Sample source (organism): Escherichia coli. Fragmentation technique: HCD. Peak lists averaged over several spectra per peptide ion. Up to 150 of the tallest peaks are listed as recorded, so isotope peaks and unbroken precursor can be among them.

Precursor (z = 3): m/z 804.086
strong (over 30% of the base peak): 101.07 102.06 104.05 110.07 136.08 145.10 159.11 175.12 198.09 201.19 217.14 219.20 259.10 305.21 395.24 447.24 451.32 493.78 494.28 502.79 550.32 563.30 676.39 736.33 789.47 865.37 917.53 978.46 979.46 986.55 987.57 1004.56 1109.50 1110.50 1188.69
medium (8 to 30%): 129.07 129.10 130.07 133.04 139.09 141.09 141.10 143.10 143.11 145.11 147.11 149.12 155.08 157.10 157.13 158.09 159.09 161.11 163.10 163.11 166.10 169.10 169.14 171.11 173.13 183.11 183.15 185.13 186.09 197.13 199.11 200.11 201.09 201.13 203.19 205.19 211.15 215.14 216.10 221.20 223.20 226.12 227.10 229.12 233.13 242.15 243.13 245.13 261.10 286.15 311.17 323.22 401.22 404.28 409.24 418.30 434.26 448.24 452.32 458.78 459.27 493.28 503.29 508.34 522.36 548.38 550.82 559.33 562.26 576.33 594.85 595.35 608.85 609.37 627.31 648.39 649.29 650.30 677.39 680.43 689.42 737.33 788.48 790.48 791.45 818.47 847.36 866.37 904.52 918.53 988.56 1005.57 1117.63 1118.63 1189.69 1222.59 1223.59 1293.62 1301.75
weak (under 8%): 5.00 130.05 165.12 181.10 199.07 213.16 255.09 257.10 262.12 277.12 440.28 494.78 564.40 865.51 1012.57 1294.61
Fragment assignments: 175.12 y1; 447.24 y4; 562.26 y5; 649.29 y6; 736.33 y7; 865.37 y8; 978.46 y9; 1109.50 y10; 1222.59 y11; 1293.62 y12; 434.26 b1; 563.30 b2; 676.39 b3; 789.47 b4; 917.53 b5; 1004.56 b6; 1188.69 b8; 158.09 y1-NH3; 286.15 y2-NH3; 847.36 y8-H2O; 986.55 b6-H2O; 648.39 a3; 101.07 imm Q; 102.06 imm E; 104.05 imm M; 305.21 tag ion; 448.24 y4 13C; 650.30 y6 13C; 677.39 b3 13C; 737.33 y7 13C; 790.48 b4 13C; 866.37 y8 13C; 918.53 b5 13C; 979.46 y9 13C; 987.57 b6-H2O 13C; 988.56 b6-H2O 13C2; 1005.57 b6 13C; 1110.50 y10 13C; 1189.69 b8 13C; 1223.59 y11 13C; 1294.61 y12 13C
Top candidate: (itraq8)-EEILQSLALMLESSDGSQR, 0.99
Modified residues: an iTRAQ 8-plex tag on the N-terminus | Theoretical neutral mass: 2409.2364 Da | Matched intensity: 40% | Bonds covered: 16 of 18 | Organism: Escherichia coli | Order not fixed by the main ion series: G16-Q18